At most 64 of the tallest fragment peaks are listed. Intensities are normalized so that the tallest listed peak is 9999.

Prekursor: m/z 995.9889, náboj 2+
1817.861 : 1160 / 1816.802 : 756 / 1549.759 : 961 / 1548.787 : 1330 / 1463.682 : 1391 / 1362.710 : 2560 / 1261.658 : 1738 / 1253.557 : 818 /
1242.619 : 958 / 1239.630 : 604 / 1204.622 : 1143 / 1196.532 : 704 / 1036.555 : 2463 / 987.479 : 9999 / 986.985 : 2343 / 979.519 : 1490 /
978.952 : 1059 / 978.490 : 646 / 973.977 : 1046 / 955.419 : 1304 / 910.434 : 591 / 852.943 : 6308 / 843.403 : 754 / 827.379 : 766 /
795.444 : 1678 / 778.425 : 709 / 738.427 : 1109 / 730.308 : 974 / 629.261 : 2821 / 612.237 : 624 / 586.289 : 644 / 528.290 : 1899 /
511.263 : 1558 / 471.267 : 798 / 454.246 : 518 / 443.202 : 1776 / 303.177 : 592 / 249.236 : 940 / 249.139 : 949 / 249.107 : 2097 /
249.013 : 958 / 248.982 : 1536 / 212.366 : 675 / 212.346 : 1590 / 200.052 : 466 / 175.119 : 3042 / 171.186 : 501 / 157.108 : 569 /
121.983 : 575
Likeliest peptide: NGDRGETGPAGP[+15.9949]AGPIGPAGAR
ID confidence: 75%
Precursor neutral mass: 1989.963 Da
Identified fragments:
- 987.479: precursor-NH3++
- 852.943: y19++
- 175.119: y1
- 629.261: b6
- 1362.710: y16
- 1036.555: y12
- 986.985: precursor-H2O++
- 528.290: y6
- 443.202: b4
- 1261.658: y15
- 795.444: y9
- 511.263: y6-NH3
- 979.519: y11
- 1463.682: b16
- 1548.787: y18
- 955.419: b10
- 1204.622: y14
- 738.427: y8
- 730.308: b7
- 1253.557: b14
- 471.267: y5
- 778.425: y9-NH3
- 1196.532: b13
- 612.237: b6-NH3
- 303.177: y3
- 910.434: y20++
- 157.108: y1-H2O
- 454.246: y5-NH3

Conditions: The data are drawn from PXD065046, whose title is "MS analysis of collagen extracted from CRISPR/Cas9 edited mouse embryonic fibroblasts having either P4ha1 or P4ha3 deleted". Source organism: Mus musculus. Conditions of this sample: material: purified collagen from cell culture medium. enzyme=trypsin. How were the spectra acquired? On Q Exactive HF, using HCD.